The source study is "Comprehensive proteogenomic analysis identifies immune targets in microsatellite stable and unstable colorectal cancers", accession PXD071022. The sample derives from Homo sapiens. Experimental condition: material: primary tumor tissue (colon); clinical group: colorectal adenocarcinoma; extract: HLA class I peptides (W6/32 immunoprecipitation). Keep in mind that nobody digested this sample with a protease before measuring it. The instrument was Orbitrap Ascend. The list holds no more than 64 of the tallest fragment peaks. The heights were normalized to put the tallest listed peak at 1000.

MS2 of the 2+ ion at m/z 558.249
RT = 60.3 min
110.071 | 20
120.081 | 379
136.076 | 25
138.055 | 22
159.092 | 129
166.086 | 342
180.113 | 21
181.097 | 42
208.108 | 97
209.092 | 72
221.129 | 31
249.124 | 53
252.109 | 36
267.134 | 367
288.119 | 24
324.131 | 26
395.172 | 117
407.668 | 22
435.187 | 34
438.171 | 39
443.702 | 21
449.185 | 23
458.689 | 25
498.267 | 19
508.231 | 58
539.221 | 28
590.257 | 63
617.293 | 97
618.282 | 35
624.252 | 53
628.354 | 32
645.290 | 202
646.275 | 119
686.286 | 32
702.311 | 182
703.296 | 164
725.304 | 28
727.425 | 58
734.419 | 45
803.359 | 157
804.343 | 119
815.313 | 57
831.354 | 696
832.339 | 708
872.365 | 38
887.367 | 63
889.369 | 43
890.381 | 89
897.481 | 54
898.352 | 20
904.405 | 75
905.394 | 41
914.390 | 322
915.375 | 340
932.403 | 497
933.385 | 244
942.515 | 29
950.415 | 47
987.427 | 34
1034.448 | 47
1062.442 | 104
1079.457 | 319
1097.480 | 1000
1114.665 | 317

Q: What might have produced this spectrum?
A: QPWNHGETF [very high]

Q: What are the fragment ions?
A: y(1) +F 166.086, y(2) +T 267.134, y(5) +HGE 590.257, y(7) +WN 890.381, y(8) +P 987.427, b(8) 950.415, y(2)-18 249.124, y(4)-18 435.187, y(6)-18 686.286, y(7)-18 872.365, b(2)-18 208.108, b(2)-17 209.092, b(3)-17 395.172, b(4)-18 508.231, b(5)-18 645.290, b(5)-17 646.275, b(6)-18 702.311, b(6)-17 703.296, b(7)-18 831.354, b(7)-17 832.339, b(8)-18 932.403, b(8)-17 933.385, internal NH 252.109, internal GET 288.119, internal HGE 324.131, internal NHGE 438.171, imm. H 110.071, imm. F 120.081, imm. W 159.092

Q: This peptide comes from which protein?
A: Immunoglobulin alpha-2 heavy chain (P0DOX2), residues 296 to 304 (not unique: other genes encoding it, 1).